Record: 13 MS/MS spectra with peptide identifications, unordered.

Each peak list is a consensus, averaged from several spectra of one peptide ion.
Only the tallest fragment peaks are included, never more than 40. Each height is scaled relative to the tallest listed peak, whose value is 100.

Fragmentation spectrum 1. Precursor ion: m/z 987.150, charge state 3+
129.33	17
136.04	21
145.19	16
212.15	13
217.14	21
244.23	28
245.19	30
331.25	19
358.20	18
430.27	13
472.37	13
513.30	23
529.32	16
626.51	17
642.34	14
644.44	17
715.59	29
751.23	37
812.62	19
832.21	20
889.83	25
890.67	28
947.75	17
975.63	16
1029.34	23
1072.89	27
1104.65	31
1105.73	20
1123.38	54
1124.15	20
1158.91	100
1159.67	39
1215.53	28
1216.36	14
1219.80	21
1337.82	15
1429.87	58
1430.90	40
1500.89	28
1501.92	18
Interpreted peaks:
- y2+ +PK, 244.23
- y4+ +RE, 529.32
- y5+ +L, 642.34
- y7+ +GL, 812.62
- y8+ +Y, 975.63
- y9+ +E, 1104.65
- y10+ +D, 1219.80
- y12+ +PI, 1429.87
- y13+ +A, 1500.89
- y13++, 751.23
- y16++ +DYD, 947.75
- y17++ +Y, 1029.34
- y18++ +S, 1072.89
- y19++ +T, 1123.38
- y20++ +A, 1158.91
- y21++ +I, 1215.53
- b7+, 644.44
- b3-H2O+, 212.15
- b6-H2O+, 513.30
- a2+, 145.19
- immonium Y, 136.04
- y9+ 13C, 1105.73
- y12+ 13C, 1430.90
- y13+ 13C, 1501.92
ID: TAGGPFIATSYDYDAPIDEYGLLREPK (0.99)
Calculated mass: 2958.4287 Da
Order not fixed by the main ion series: T1-F6, D12-D14, P16-I17, G21-L22, R24-E25, P26-K27

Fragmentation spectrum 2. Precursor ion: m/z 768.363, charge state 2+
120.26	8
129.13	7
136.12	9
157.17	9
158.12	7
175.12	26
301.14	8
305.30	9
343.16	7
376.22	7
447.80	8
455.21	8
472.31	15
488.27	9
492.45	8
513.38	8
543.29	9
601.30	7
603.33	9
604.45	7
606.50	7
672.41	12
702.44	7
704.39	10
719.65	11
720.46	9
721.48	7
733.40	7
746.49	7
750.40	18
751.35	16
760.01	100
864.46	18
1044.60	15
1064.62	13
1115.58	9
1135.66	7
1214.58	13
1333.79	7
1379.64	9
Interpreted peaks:
- y1+ +R, 175.12
- y4+ +VAF, 492.45
- y6+ +GG, 606.50
- y8+ +GS, 750.40
- y10+ +GG, 864.46
- y12+ +AE, 1064.62
- y15+ +GEE, 1379.64
- b3+ +RGE, 343.16
- b4+ +E, 472.31
- b5+ +A, 543.29
- b6+ +E, 672.41
- b12+, 1044.60
- b14+ +VA, 1214.58
- y1-H2O+, 157.17
- y3-NH3+, 376.22
- y8-NH3+, 733.40
- y11-H2O++, 488.27
- b4-NH3+, 455.21
- a1+, 129.13
- a13+, 1115.58
- a15+, 1333.79
- immonium F, 120.26
ID: RGEEAEGGGSGGVAFR (0.99)
Calculated mass: 1534.7124 Da
Order not fixed by the main ion series: G2-E3, G9-S10, V13-A14

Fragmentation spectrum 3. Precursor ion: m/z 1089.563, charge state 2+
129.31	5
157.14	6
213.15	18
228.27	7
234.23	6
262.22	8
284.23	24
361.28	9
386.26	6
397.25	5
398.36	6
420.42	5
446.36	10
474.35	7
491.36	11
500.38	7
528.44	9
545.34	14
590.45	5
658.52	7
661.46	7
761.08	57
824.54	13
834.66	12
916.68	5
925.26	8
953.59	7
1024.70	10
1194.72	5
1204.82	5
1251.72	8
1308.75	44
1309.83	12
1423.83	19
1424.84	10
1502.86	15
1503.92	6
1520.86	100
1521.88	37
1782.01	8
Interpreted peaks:
- y2+ +SR, 262.22
- y4+ +SA, 420.42
- y5+ +A, 491.36
- y6+ +V, 590.45
- y7+ +A, 661.46
- y8+ +Y, 824.54
- y9+ +E, 953.59
- y10+ +A, 1024.70
- y12+ +GL, 1194.72
- y13+ +G, 1251.72
- y14+ +G, 1308.75
- y15+ +N[Deamidated], 1423.83
- y16+ +P, 1520.86
- y16++, 761.08
- y17++ +F, 834.66
- y18+ +N, 1782.01
- b2+ +VI, 213.15
- b3+ +A, 284.23
- b4+ +I, 397.25
- b6+ +NF, 658.52
- y1-H2O+, 157.14
- y5-NH3+, 474.35
- y16-H2O+, 1502.86
- y14+ 13C, 1309.83
- y15+ 13C, 1424.84
- y16-H2O+ 13C, 1503.92
- y16+ 13C, 1521.88
ID: VIAINFPN[Deamidated]GGGLAEYAVASASR (0.99)
Calculated mass: 2177.1117 Da
Order not fixed by the main ion series: V1-I2, G11-L12, S19-A20, S21-R22

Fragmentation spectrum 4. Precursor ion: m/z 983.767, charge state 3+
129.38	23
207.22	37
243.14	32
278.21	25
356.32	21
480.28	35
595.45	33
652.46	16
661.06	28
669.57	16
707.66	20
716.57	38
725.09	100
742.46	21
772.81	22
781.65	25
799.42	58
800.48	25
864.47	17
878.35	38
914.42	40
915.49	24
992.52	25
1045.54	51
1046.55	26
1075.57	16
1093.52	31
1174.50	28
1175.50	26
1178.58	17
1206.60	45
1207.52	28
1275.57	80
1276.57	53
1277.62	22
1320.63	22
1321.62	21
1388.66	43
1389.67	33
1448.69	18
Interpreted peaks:
- y2+ +MK, 278.21
- y4+ +SD, 480.28
- y5+ +D, 595.45
- y6+ +F, 742.46
- y7+ +G, 799.42
- y8+ +D, 914.42
- y9+ +M, 1045.54
- y10+ +E, 1174.50
- y11+ +T, 1275.57
- y12+ +L, 1388.66
- b7+, 864.47
- b8+ +Q, 992.52
- b9+ +T, 1093.52
- b10+ +L, 1206.60
- b11+ +N, 1320.63
- b11++, 661.06
- b12+ +Q, 1448.69
- b12++, 725.09
- b13++ +L, 781.65
- b9-H2O+, 1075.57
- a2+, 207.22
- y7+ 13C, 800.48
- y8+ 13C, 915.49
- y9+ 13C, 1046.55
- y10+ 13C, 1175.50
- b10+ 13C, 1207.52
- y11+ 13C, 1276.57
- b11+ 13C, 1321.62
- y12+ 13C, 1389.67
ID: SFNDERDQTLNQLLTEMDGFDSDMK (0.99)
Calculated mass: 2948.2804 Da
Order not fixed by the main ion series: S1-D7, S22-D23, M24-K25

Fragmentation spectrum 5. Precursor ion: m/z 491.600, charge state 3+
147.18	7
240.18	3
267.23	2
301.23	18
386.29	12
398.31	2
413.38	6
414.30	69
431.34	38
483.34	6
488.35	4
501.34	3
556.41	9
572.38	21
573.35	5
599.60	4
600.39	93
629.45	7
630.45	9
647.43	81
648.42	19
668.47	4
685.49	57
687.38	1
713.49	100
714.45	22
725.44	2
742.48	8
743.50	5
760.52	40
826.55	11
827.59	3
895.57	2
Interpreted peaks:
- y1+ +K, 147.18
- y4+ +LNG, 431.34
- y6+ +SE, 647.43
- y7+ +L, 760.52
- b3+ +RQE, 414.30
- b4+ +W, 600.39
- b5+ +L, 713.49
- b6+ +L, 826.55
- y4-H2O+, 413.38
- y6-H2O+, 629.45
- y6-NH3+, 630.45
- y7-H2O+, 742.48
- b2-H2O+, 267.23
- b7-H2O+, 895.57
- a3+, 386.29
- a4+, 572.38
- a5+, 685.49
- y6+ 13C, 648.42
- b5+ 13C, 714.45
- b6+ 13C, 827.59
ID: RQEWLLSELNGK (0.99)
Calculated mass: 1471.7783 Da
Species: Zea mays
Order not fixed by the main ion series: R1-E3, S7-E8, L9-G11

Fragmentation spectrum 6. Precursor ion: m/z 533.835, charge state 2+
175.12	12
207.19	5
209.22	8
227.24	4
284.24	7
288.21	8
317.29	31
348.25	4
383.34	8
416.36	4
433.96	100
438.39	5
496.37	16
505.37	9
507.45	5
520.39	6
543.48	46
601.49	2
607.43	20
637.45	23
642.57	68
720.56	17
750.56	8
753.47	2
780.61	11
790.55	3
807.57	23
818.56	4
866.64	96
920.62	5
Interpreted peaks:
- y3+ +GLK, 317.29
- y5+ +II, 543.48
- y6+ +V, 642.57
- y8+ +SH, 866.64
- y8++, 433.96
- b3+ +SIS, 288.21
- b6+ +HVI, 637.45
- b7+ +I, 750.56
- b8+ +G, 807.57
- b9+ +L, 920.62
- b8-NH3+, 790.55
- a5+, 496.37
ID: SISHVIIGLK (0.99)
Calculated mass: 1065.6546 Da
Order not fixed by the main ion series: S1-I2

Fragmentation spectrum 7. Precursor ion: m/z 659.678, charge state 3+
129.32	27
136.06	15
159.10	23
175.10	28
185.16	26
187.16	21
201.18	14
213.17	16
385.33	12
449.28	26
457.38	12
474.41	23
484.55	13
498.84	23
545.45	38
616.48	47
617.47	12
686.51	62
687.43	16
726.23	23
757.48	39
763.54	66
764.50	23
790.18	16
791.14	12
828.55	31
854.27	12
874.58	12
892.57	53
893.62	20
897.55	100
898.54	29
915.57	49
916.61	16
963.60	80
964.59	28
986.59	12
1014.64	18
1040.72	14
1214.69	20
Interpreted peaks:
- y1+ +R, 175.10
- y3+ +WL, 474.41
- y4+ +A, 545.45
- y5+ +A, 616.48
- y6+ +F, 763.54
- y7+ +E, 892.57
- y8+ +A, 963.60
- b3+ +RLD, 385.33
- b6+ +VSD, 686.51
- b7+ +A, 757.48
- b8+ +A, 828.55
- b9+ +S, 915.57
- b10+ +V, 1014.64
- b12+ +AE, 1214.69
- y3-NH3+, 457.38
- y7-H2O+, 874.58
- b9-H2O+, 897.55
- b9-H2O++, 449.28
- b10-H2O++, 498.84
- a1+, 129.32
- immonium W, 159.10
- y5+ 13C, 617.47
- b6+ 13C, 687.43
- y6+ 13C, 764.50
- y7+ 13C, 893.62
- b9-H2O+ 13C, 898.54
- b9+ 13C, 916.61
- y8+ 13C, 964.59
ID: RLDVSDAASVAEFAAWLR (0.99)
Calculated mass: 1976.0116 Da
Order not fixed by the main ion series: R1-D3, V4-D6, W16-L17

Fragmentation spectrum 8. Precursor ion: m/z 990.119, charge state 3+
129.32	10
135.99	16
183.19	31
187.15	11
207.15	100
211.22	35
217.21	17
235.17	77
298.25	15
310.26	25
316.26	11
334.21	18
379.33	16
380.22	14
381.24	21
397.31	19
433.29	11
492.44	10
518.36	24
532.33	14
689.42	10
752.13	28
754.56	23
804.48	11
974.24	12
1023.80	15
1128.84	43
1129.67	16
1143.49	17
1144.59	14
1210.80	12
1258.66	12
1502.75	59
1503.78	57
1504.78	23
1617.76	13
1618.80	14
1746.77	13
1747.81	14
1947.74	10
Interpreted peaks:
- y3+ +YAK, 381.24
- y9+, 1143.49
- y10+ +D, 1258.66
- y12+ +PF, 1502.75
- y12++, 752.13
- y13+ +D, 1617.76
- y14+ +E, 1746.77
- y16++ +SI, 974.24
- y17++ +V, 1023.80
- y19++ +PI, 1128.84
- b2+ +SF, 235.17
- b3+ +V, 334.21
- b4++ +S, 211.22
- b2-H2O+, 217.21
- b3-H2O+, 316.26
- b5-H2O+, 532.33
- a2+, 207.15
- immonium Y, 135.99
- y9+ 13C, 1144.59
- y12+ 13C, 1503.78
- y13+ 13C, 1618.80
- y14+ 13C, 1747.81
ID: SFVSEYPIVSIEDPFDQDDW[Oxidation]TTYAK (0.90)
Calculated mass: 2967.3338 Da
Order not fixed by the main ion series: S1-F2, E5-Y6, P7-I8, S10-I11, P14-F15, Q17-T22, Y23-K25

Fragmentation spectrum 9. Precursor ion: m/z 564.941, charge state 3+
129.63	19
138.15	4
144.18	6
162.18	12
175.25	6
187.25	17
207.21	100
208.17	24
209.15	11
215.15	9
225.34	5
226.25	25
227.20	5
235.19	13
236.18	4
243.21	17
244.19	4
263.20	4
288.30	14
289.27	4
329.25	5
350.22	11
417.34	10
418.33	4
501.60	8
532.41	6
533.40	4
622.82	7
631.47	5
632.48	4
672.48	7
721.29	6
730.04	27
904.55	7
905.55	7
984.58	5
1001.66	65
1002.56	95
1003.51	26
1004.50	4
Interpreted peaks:
- y1+ +R, 175.25
- y2+ +I, 288.30
- y3+ +E, 417.34
- y4+ +D, 532.41
- y5+ +V, 631.47
- y8+ +GSE, 904.55
- y9+ +P, 1001.66
- y9++, 501.60
- y11++ +N[Deamidated]K, 622.82
- y12++ +V, 672.48
- y13++ +D, 730.04
- b2+ +SF, 235.19
- b3+ +D, 350.22
- y9-NH3+, 984.58
- a2+, 207.21
- y3+ 13C, 418.33
ID: SFDVN[Deamidated]KPGSEVDEIR (0.99)
Calculated mass: 1691.8002 Da
Order not fixed by the main ion series: S1-F2, N5-K6, G8-E10

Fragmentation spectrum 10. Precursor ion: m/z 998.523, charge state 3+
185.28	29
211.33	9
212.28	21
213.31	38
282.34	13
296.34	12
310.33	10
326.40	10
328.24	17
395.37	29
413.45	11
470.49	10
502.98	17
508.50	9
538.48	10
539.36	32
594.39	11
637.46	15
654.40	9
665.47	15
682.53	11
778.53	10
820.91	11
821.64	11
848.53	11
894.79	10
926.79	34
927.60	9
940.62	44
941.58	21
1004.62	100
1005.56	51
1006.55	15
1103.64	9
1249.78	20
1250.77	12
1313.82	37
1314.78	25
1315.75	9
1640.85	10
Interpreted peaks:
- y2+ +YK, 310.33
- y4+ +HM[Oxidation], 594.39
- y5+ +A, 665.47
- y6+ +I, 778.53
- y8+ +PE, 1004.62
- y8++, 502.98
- y9+ +V, 1103.64
- y11+ +PL, 1313.82
- y14+ +PDD, 1640.85
- y14++, 820.91
- b2+ +VL, 213.31
- b3+ +L, 326.40
- b4+ +S, 413.45
- b4-H2O+, 395.37
- b5-H2O+, 508.50
- b7-H2O+, 682.53
- a2+, 185.28
- y16++ or b9+, 926.79
- y8+ 13C, 1005.56
- y11+ 13C, 1314.78
ID: VLLSISSLLTDPNPDDPLVPEIAHM[Oxidation]YK (0.90)
Calculated mass: 2992.5467 Da
Order not fixed by the main ion series: V1-L2, I5-N13, P14-D16, P17-L18, P20-E21, H24-M25, Y26-K27

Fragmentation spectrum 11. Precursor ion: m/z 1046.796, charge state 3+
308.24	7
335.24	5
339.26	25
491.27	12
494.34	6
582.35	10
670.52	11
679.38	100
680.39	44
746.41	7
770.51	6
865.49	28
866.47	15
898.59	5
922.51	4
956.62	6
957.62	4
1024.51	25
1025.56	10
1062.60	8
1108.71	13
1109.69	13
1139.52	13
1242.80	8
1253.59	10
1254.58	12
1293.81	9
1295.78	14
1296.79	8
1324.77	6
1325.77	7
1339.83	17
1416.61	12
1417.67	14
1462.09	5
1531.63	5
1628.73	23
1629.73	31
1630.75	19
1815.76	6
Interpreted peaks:
- y2+ +C[Carbamidomethyl]R, 335.24
- y4+ +SC[Carbamidomethyl], 582.35
- y5+ +P, 679.38
- y6+ +W, 865.49
- y10+, 1253.59
- y11+ +Y, 1416.61
- y12+ +D, 1531.63
- y13+ +P, 1628.73
- y24++, 1462.09
- b12+, 1324.77
- y5+ 13C, 680.39
- y6+ 13C, 866.47
ID: SEPLQTFTIHGLWPDYDDGTWPSC[Carbamidomethyl]C[Carbamidomethyl]R (0.90)
Calculated mass: 3137.3648 Da
Order not fixed by the main ion series: S1-E2, P3-L12, D17-T20, S23-C24, C25-R26

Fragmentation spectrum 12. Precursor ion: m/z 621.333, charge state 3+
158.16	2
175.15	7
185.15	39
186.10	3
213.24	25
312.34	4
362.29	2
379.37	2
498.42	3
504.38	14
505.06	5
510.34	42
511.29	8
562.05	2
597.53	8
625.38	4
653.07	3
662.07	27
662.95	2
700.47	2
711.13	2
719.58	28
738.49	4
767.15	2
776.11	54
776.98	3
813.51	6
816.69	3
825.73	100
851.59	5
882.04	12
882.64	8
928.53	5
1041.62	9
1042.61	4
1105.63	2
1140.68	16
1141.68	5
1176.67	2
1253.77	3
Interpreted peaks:
- y1+ +R, 175.15
- y3+ +GF, 379.37
- y4+ +M, 510.34
- y5+ +D, 625.38
- y6+ +L, 738.49
- y7+ +L, 851.59
- y8++ +R, 504.38
- y10++ +AD, 597.53
- y11++ +E, 662.07
- y12++ +D, 719.58
- y13++ +L, 776.11
- y14++ +V, 825.73
- y15++ +L, 882.04
- b2+ +VL, 213.24
- b3+ +V, 312.34
- y1-NH3+, 158.16
- y3-NH3+, 362.29
- y9-NH3+, 1105.63
- y11-H2O++, 653.07
- y14-H2O++, 816.69
- a2+, 185.15
- y4+ 13C, 511.29
ID: VLVLDEADRLLDMGFR (0.99)
Calculated mass: 1860.9768 Da
Order not fixed by the main ion series: A7-D8, G14-F15

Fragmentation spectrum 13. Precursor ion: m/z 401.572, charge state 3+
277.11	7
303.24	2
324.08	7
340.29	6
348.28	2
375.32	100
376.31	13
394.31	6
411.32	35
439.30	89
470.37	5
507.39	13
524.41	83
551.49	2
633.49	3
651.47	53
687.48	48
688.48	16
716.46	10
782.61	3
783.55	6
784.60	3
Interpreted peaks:
- y3+ +SLR, 375.32
- y5+ +YI, 651.47
- y7++ +GL, 411.32
- b4+, 439.30
- y4-H2O+, 470.37
- y5-H2O+, 633.49
- y3+ 13C, 376.31
ID: RPQGLYISLR (0.90)
Calculated mass: 1201.6931 Da
Order not fixed by the main ion series: R1-Q3, Y6-I7, S8-R10

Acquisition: In terms of species, the sample is from Zea mays. The method of fragmentation was HCD. Fragments were measured at unit resolution, so match them within 0.5 m/z.